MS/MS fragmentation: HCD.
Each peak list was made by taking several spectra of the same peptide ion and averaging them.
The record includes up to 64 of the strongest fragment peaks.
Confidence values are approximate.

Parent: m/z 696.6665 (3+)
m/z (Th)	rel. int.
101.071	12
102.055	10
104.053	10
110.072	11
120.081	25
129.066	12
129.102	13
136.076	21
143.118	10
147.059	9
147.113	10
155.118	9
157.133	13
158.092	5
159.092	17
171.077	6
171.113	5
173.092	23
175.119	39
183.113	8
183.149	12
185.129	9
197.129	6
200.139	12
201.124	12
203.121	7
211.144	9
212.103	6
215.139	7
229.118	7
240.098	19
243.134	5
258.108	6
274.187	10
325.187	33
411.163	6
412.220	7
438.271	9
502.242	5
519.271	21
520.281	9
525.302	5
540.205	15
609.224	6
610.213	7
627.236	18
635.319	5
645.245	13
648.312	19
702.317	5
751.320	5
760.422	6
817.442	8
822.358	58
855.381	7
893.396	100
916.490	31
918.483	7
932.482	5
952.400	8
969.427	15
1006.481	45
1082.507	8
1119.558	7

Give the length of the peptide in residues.
18 residues long.

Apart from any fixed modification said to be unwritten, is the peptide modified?
Yes, the peptide has propionamide on C13.

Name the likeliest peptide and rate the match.
EQGNESPLNIIAC[Propionamide]ENMVR (confident, 99%)

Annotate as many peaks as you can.
175.119: y1 | 274.187: y2 | 519.271: y4 | 648.312: y5 | 822.358: y6 | 893.396: y7 | 1006.481: y8 | 1119.558: y9 | 258.108: b2 | 645.245: b6 | 855.381: b8 | 969.427: b9 | 1082.507: b10 | 158.092: y1-17 | 502.242: y4-17 | 240.098: b2-18 | 411.163: b4-18 | 540.205: b5-18 | 627.236: b6-18 | 952.400: b9-17 | 102.055: a1 | 157.133: int. IA-28 | 183.149: int. PL-28 | 185.129: int. IA | 211.144: int. PL | 325.187: int. PLN | 412.220: int. SPLN | 438.271: int. PLNI | 101.071: imm. Q | 104.053: imm. M | 520.281: y4 13C

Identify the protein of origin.
Mannitol-1-phosphate 5-dehydrogenase (mtlD, P09424), residues 108 to 125.